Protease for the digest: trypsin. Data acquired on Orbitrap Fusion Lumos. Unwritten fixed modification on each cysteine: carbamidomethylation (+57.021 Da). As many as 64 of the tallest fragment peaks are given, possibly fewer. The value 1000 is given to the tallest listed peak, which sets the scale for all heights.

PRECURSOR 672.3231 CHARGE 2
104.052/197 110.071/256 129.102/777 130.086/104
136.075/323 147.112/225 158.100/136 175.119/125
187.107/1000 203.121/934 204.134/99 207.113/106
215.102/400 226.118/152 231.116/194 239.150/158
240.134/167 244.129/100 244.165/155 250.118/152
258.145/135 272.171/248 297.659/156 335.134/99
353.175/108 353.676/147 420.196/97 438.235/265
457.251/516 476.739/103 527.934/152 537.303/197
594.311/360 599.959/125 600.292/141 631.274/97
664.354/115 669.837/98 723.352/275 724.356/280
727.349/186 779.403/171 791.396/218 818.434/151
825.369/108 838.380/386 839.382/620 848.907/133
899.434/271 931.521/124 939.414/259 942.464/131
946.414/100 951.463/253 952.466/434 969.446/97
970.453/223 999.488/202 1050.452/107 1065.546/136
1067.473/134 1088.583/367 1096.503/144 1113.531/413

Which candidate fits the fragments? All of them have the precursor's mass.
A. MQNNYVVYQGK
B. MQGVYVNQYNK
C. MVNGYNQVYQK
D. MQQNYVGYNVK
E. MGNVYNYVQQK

The answer is C. b and y ions matched: 2 for A, 1 for B, 8 for C, 1 for D and 3 for E.

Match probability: 99%
Assigned peaks:
| m/z | ion |
|---|---|
| 147.112 | y1+ |
| 438.235 | y3+ |
| 537.303 | y4+ |
| 779.403 | y6+ |
| 942.464 | y7+ |
| 999.488 | y8+ |
| 1113.531 | y9+ |
| 231.116 | b2+ |
| 129.102 | y1-H2O+ |
| 130.086 | y1-NH3+ |
| 258.145 | y2-NH3+ |
| 1096.503 | y9-NH3+ |
| 203.121 | a2+ |
| 335.134 | internal-NGY |
| 104.052 | immonium M |
| 136.075 | immonium Y |